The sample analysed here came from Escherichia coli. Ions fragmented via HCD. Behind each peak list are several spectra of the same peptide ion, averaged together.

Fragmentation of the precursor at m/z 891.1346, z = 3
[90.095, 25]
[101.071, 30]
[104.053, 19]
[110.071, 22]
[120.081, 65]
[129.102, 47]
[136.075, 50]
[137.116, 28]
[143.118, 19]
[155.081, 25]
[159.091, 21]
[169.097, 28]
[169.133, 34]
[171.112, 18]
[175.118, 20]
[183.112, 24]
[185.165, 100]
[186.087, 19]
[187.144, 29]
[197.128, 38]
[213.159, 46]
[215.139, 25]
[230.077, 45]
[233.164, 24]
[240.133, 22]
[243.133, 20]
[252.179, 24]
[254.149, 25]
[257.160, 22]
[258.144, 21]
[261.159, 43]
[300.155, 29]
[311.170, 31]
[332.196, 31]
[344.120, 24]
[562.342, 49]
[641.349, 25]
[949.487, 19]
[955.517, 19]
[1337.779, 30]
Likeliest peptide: VLYTPEIAENQQMISLLSPFQNK[+8.0142], probability 60%; alternatively WSLADFHSLFVNHPFTRLVTQR, probability 10%; alternatively other, probability 30%
Another sequence also explains some of the peaks.
Annotated peaks under the best match: 101.07 is imm Q, 104.05 is imm M, 120.08 is imm F, 136.08 is imm Y, 137.12 is y1-18, 185.17 is a2, 213.16 is b2, 641.35 is y5